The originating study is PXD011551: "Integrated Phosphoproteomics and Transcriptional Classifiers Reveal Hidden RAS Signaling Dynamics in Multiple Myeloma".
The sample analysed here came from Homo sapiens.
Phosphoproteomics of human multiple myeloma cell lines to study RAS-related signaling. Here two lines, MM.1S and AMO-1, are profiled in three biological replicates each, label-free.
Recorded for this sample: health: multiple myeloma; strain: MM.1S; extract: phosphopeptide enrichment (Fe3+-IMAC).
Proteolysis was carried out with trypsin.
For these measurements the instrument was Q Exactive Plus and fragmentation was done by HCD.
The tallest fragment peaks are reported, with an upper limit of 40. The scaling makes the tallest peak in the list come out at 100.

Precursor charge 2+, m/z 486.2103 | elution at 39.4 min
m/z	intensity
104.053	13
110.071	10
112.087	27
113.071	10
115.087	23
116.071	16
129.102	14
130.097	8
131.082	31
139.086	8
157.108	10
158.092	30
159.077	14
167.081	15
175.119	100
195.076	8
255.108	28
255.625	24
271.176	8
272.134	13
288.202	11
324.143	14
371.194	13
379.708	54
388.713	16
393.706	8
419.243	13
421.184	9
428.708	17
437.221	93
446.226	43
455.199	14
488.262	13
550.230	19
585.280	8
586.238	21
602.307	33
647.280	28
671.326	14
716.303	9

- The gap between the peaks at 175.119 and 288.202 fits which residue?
  They sit 113.083 apart, and that matches leucine or isoleucine (L/I) (residue mass 113.084).

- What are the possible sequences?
  DRNS(+79.97)MLR
Est. probability: 0.99

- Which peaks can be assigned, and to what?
  175.12 y_1 | 437.22 precursor-H3PO4²⁺ | 379.71 y_6-H3PO4²⁺ | 602.31 y_5-H3PO4 | 158.09 y_1-NH3 | 255.11 b_2-NH3 | 112.09 immonium R-NH3 | 586.24 y_4 | 455.20 b_4-H3PO4 | 104.05 immonium M | 272.13 b_2 | 419.24 y_3 | 488.26 y_4-H3PO4 | 288.20 y_2 | 157.11 y_1-H2O | 271.18 y_2-NH3

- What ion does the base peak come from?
  m/z 175.119 is assigned as y_1, that is, the last residue (R), charge 1+.

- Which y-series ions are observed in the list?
  y1, y2, y3 and y4.

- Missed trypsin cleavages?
  The sequence shows 1: after R2.

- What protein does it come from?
  Solute carrier family 12 member 6 (SLC12A6, Q9UHW9), residues 1020 to 1026.